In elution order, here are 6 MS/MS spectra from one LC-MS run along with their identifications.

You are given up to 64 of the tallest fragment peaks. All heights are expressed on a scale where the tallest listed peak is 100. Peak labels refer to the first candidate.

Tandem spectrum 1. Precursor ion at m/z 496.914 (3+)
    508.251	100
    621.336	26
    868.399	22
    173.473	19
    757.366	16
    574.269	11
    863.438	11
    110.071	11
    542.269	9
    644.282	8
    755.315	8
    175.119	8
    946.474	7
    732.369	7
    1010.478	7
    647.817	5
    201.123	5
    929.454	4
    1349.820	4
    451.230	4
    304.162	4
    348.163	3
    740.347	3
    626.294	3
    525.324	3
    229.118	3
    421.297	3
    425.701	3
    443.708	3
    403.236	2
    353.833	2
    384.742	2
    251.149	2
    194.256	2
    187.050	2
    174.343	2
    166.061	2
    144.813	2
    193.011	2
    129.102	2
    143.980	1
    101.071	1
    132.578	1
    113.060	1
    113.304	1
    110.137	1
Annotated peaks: 175.119 [y1] | 304.162 [y2] | 451.230 [y3] | 508.251 [y4] | 621.336 [y5] | 863.438 [y7] | 1010.478 [y8] | 574.269 [y9++] | 229.118 [b2] | 626.294 [b5] | 740.347 [b6] | 868.399 [b7] | 732.369 [y6-NH3] | 946.474 [y8-CH4SO] | 542.269 [y9-CH4SO++] | 425.701 [b7-H2O++] | 201.123 [a2] | 251.149 [internal-IH] | 101.071 [Imm-Q] | 110.071 [Imm-H]
Candidates:
1. IDIHM[Oxidation]NQIGFER - 99%
Calculated monoisotopic mass: 1487.7191 Da; Cleavages seen: 10 of 11; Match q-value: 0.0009

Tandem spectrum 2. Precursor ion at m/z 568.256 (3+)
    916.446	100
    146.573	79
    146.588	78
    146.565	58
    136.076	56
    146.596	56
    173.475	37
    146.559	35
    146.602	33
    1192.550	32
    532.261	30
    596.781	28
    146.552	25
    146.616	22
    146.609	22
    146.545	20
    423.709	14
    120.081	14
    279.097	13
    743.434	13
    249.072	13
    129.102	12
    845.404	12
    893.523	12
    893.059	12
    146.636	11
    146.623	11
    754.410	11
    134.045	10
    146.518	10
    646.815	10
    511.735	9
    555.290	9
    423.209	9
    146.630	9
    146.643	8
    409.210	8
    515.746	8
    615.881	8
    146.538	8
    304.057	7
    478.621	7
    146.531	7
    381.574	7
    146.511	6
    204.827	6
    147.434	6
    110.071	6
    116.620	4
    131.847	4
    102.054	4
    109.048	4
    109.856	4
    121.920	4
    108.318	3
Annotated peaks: 134.045 [y1] | 249.072 [y2] | 845.404 [b8] | 423.209 [b8++] | 916.446 [b9] | 532.261 [b10++] | 1192.550 [b11] | 596.781 [b11++] | 102.054 [Imm-E] | 110.071 [Imm-H] | 120.081 [Imm-F] | 136.076 [Imm-Y]
Candidates:
1. VHHGPM[Oxidation]AVAFEVYDD - 90%
Calculated monoisotopic mass: 1701.7457 Da; Cleavages seen: 6 of 14; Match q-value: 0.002

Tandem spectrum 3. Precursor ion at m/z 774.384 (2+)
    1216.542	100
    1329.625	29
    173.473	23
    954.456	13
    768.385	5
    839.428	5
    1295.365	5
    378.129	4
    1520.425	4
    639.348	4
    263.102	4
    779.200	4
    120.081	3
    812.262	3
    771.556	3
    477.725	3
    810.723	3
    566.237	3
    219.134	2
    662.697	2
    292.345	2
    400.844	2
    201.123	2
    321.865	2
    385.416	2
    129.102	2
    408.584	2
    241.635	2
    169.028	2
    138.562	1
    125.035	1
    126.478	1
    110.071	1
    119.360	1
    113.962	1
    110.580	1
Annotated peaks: 219.134 [y2] | 639.348 [b7] | 768.385 [b8] | 839.428 [b9] | 954.456 [b10] | 477.725 [b10++] | 1216.542 [b12] | 1329.625 [b13] | 201.123 [y2-H2O] | 263.102 [internal-DF] | 378.129 [internal-DFD] | 120.081 [Imm-F]
Candidates:
1. KPSPSAAEADFDIVT - 90%
Calculated monoisotopic mass: 1546.7515 Da; Cleavages seen: 6 of 14; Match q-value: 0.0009

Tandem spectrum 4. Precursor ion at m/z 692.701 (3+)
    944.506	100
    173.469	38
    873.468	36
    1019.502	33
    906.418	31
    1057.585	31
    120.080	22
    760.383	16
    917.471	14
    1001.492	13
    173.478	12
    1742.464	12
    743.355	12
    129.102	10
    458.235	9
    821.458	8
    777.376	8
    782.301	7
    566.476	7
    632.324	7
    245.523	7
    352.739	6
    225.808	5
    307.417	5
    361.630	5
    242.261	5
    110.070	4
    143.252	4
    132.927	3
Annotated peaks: 632.324 [y5] | 760.383 [y6] | 873.468 [y7] | 944.506 [y8] | 1057.585 [y9] | 906.418 [b7] | 1019.502 [b8] | 129.102 [y1-H2O] | 743.355 [y6-NH3] | 1001.492 [b8-H2O]
Candidates:
1. ELKEYENIIALQENELK - 90%
Calculated monoisotopic mass: 2075.0787 Da; Cleavages seen: 6 of 16; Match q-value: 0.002

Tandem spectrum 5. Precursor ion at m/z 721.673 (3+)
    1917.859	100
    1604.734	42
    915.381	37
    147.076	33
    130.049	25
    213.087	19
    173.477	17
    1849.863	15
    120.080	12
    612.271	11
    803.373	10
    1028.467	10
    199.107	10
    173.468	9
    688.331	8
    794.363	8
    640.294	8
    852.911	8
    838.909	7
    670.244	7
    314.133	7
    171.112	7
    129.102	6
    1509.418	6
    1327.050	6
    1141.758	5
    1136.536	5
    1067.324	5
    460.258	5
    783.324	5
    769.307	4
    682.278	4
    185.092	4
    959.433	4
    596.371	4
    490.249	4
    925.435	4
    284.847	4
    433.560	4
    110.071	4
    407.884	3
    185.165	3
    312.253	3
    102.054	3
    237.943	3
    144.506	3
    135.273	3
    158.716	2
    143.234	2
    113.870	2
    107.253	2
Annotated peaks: 147.076 [y1] | 612.271 [y6] | 915.381 [y9] | 1028.467 [y10] | 1849.863 [y17] | 925.435 [y17++] | 199.107 [b2] | 314.133 [b3] | 1917.859 [b18] | 959.433 [b18++] | 130.049 [y1-NH3] | 171.112 [a2] | 185.092 [internal-PS] | 213.087 [internal-PD] | 102.054 [Imm-E] | 110.071 [Imm-H] | 120.080 [Imm-F]
Candidates:
1. TPDPSKFFSQLSSEHGGDVQ - 90%
Calculated monoisotopic mass: 2161.9916 Da; Cleavages seen: 7 of 19; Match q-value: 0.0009

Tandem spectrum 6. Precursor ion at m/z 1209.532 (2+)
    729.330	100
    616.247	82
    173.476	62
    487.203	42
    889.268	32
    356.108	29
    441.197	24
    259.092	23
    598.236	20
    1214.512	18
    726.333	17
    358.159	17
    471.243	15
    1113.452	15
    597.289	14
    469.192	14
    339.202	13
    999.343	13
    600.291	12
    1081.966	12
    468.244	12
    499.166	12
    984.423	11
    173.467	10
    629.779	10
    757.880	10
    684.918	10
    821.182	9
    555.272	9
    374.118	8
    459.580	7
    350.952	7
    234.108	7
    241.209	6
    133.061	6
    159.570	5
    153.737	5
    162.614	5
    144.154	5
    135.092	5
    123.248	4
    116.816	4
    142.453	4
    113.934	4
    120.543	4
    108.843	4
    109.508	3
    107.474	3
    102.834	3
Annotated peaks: 133.061 [y1] | 234.108 [y2] | 259.092 [b2] | 374.118 [b3] | 487.203 [b4] | 616.247 [b5] | 729.330 [b6] | 356.108 [b3-H2O] | 469.192 [b4-H2O] | 598.236 [b5-H2O] | 339.202 [internal-PIQ] | 358.159 [internal-EDI] | 468.244 [internal-PIQE] | 471.243 [internal-DIEI] | 597.289 [internal-PIQEE] | 726.333 [internal-PIQEEE]
Candidates:
1. EEDIEIIPIQEEEEEETETN - 90%
Calculated monoisotopic mass: 2417.0493 Da; Cleavages seen: 7 of 19; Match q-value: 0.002

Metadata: Material from Homo sapiens was analysed. Sample conditions: material: B lymphoblastoid cells (EBV-transformed), HLA-DQ8 immunopurified peptides; extract: anti-HLA-DQ immunoaffinity, acid elution. No enzymatic digestion preceded the measurement of these peptides. What were the spectra measured on? Orbitrap Fusion.